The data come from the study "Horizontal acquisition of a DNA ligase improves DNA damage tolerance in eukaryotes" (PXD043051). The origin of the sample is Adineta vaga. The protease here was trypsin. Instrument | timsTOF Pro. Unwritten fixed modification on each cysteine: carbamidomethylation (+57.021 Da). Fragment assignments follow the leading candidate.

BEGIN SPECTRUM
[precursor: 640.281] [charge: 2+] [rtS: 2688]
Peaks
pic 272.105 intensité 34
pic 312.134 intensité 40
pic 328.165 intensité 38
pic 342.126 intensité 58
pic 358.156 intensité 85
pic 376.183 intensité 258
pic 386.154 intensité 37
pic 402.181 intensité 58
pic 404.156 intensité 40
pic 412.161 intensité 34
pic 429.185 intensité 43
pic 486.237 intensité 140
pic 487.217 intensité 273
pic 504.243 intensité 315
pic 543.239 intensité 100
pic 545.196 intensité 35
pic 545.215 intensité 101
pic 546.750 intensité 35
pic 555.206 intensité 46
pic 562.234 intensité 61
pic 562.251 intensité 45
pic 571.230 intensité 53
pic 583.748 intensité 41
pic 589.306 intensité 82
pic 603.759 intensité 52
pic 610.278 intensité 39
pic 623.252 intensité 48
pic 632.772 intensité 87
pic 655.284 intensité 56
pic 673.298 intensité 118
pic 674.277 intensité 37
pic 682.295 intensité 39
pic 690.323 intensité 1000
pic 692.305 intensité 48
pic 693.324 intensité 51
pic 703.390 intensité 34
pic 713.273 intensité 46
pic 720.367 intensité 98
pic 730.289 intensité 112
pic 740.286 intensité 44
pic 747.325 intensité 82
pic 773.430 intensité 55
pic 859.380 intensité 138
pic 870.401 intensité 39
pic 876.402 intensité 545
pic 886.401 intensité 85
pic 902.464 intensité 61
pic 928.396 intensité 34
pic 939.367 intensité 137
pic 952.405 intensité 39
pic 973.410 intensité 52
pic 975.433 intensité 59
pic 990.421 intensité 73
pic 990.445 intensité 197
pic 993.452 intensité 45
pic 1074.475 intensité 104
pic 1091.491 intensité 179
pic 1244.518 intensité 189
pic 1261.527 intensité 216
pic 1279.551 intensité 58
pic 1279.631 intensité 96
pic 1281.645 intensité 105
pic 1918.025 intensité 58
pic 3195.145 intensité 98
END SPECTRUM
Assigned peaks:
b_3-H2O+: 272.105
y_3+: 376.183
b_4-H2O+: 386.154
int. TNW: 402.181
b_4+: 404.156
y_4-H2O+: 486.237
y_4-NH3+: 487.217
y_4+: 504.243
y_5-NH3+: 673.298
y_5+: 690.323
y_6-NH3+: 859.380
y_6+: 876.402
y_7-NH3+: 973.410
y_7+: 990.445
y_8-NH3+: 1074.475
y_8+: 1091.491
p+: 1279.551
Proposed peptide: GMTNWWQNDK, probability 99%
Molecular formula: C56H78N16O17S
Monoisotopic mass: 1278.5452 Da
Bond coverage: 6 of 9
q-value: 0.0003
Order taken from the database: G1-M2, N8-K10